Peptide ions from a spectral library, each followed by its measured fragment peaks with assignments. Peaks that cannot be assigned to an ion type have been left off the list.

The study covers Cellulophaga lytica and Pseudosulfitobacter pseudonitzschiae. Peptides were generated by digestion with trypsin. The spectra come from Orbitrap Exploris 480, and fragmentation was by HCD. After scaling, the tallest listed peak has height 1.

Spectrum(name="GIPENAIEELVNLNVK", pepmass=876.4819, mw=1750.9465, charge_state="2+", Mz=[129.103,143.118,147.113,199.108,213.160,227.104,244.094,341.146,360.224,412.183,473.310,525.265,582.288,587.349,654.312,686.419,782.917,791.430,791.928,799.502,928.550,1057.594,1170.669,1241.704,1355.757], rel=[0.26,0.20,0.12,0.18,0.16,0.43,0.11,0.43,0.22,0.65,0.17,0.29,0.12,0.35,0.11,0.23,0.11,0.88,0.95,0.24,0.35,1.00,0.58,0.21,0.31], ion=["y1-H2O","a2","y1","PE-CO internal","LV internal","PE internal","EN internal","PEN internal","y3","PENA internal","y4","PENAI internal","b6","y5","PENAIE internal","y6","y14-NH3^2+","y14^2+","y14^2+ M+1","y7","y8","y9","y10","y11","y12"])
Estimated confidence: secure, 99%

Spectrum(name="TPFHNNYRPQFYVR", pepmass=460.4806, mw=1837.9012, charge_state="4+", Mz=[110.071,120.081,136.076,171.113,175.119,274.188,285.134,435.221,435.472,437.251,483.272,498.585,547.608,564.802,579.959,584.322,621.823,678.845,747.374,809.429,820.908], rel=[0.26,0.33,0.58,0.12,0.18,0.15,0.19,0.58,0.65,0.19,0.13,0.71,0.57,0.29,1.00,0.13,0.27,0.95,0.68,0.13,0.33], ion=["imm H","imm F","imm Y","a2","y1","y2","FH internal","y13^4+","y13^4+ M+1","y3","y7^2+","y11^3+","y12^3+","y8^2+","y13^3+","y4","y9^2+","y10^2+","y11^2+","y6","y12^2+"])
Estimated confidence: probable, 90%